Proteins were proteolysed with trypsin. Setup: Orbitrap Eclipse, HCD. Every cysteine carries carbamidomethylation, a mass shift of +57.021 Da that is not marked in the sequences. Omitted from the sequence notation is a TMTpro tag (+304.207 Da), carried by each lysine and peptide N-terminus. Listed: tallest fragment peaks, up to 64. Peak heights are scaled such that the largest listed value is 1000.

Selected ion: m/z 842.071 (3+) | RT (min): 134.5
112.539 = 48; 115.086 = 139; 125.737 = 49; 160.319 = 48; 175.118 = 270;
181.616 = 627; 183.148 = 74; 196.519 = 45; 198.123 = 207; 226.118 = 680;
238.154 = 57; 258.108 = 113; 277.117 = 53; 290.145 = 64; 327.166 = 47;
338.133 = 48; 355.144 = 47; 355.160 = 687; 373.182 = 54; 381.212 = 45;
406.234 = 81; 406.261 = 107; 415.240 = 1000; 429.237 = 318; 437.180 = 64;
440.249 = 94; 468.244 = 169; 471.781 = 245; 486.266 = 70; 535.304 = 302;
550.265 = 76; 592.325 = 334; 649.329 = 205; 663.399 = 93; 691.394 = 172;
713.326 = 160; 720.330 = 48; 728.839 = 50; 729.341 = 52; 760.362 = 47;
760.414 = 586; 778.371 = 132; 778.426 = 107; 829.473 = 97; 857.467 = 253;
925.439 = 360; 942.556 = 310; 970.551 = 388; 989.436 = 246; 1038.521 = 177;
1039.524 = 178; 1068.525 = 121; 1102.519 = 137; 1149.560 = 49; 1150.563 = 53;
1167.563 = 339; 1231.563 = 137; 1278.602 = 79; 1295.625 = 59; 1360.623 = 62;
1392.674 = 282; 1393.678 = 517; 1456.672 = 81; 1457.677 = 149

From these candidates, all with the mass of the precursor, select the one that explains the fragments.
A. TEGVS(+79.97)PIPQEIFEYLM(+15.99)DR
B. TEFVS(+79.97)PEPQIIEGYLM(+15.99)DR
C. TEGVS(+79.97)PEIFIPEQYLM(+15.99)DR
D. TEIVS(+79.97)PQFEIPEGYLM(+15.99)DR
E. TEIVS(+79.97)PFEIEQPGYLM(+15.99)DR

Candidate A.

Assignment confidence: almost certain
Peak labels:
175.12  y1+
290.15  y2+
355.16  PQE internal
373.18  y3-CH4SO+
406.26  b1+
437.18  y3+
468.24  IPQE internal
486.27  y4-CH4SO+
535.30  b2+
550.27  y4+
592.33  b3+
649.33  y5-CH4SO+
663.40  a4+
691.39  b4+
713.33  y5+
720.33  y11-NH3++
728.84  y11++
729.34  y11++ 13C
760.41  b5-H3PO4+
778.37  y6-CH4SO+
857.47  b6-H3PO4+
925.44  y7-CH4SO+
970.55  b7-H3PO4+
989.44  y7+
1038.52  y8-CH4SO+
1039.52  y8-CH4SO+ 13C
1068.53  b7+
1102.52  y8+
1167.56  y9-CH4SO+
1231.56  y9+
1295.63  y10-CH4SO+
1392.67  y11-CH4SO+
1456.67  y11+